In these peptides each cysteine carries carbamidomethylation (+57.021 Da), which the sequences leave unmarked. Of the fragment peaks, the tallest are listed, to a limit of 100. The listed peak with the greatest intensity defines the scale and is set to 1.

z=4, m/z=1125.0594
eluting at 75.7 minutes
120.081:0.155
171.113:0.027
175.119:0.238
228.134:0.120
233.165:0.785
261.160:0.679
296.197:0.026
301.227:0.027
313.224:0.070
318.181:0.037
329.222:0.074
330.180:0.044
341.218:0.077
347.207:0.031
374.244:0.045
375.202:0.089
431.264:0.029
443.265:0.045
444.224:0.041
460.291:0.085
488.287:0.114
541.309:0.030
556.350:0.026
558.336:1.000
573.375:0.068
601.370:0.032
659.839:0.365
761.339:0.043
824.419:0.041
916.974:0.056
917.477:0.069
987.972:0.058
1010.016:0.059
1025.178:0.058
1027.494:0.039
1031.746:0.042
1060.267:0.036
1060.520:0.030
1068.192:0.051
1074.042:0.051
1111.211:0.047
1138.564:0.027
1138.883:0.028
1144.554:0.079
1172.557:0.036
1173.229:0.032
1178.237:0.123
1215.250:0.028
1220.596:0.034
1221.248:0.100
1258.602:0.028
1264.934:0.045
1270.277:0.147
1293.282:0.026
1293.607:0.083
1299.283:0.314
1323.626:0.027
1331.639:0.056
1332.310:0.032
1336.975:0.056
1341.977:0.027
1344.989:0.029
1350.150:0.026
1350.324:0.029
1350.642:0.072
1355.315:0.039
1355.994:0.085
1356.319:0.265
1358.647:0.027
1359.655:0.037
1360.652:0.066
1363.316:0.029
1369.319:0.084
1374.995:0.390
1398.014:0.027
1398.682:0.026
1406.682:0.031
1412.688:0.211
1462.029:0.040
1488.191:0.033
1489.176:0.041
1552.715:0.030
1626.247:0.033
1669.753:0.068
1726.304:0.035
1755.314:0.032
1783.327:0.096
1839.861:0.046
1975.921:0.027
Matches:
#1 LFIGGLSFETTEESLRNYYEQWGKLTDCVVMRDPASKR at M+1, probable, 90%
Mods: only the fixed ones
Theoretical neutral mass: 4495.1941 Da
Backbone bonds with an ion: 19 of 37
Protein's organism: Homo sapiens
Measured neutral mass: 4496.208 Da (M+1 peak)
Order not shown by the fragments: L1-F2, T11-R16, N17-Y19, G23-K24, L25-D27, C28-D33, P34-S36
Peak annotations:
  120.081 imm. F
  171.113 int(IG)
  175.119 y1
  228.134 int(IGG)
  233.165 a2
  261.160 b2
  318.181 int(FIG)
  341.218 int(IGGL)
  374.244 b3
  375.202 int(FIGG)
  431.264 b4
  460.291 a5
  488.287 b5
  541.309 y5-NH3
  558.336 y5
  573.375 a6
  601.370 b6
  659.839 y11++
  824.419 y14++
  916.974 y16++
  917.477 y16++ 13C
  1010.016 y17++
  1074.042 y18++
  1138.564 y19++
  1144.554 y28+++
  1178.237 y29+++
  1221.248 y30+++
  1270.277 y31+++
  1299.283 y32+++
  1323.626 b22-H2O++
  1336.975 y33+++
  1350.150 y22-NH3++
  1350.642 y22-NH3++ 13C
  1355.994 y34+++
  1356.319 y34+++ 13C
  1358.647 y22++
  1374.995 y35+++
  1398.682 b36+++
  1406.682 b13-H2O
  1412.688 y36+++

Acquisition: The sample was obtained from Homo sapiens. Sample details: clinical group: histologically normal; time: fetal; material: ovary; extract: basic reversed-phase peptide fractionation; method: basic reversed-phase fractionation, LTQ Orbitrap Elite; fraction: 04. Proteolysis: trypsin. The spectra were recorded with HCD fragmentation.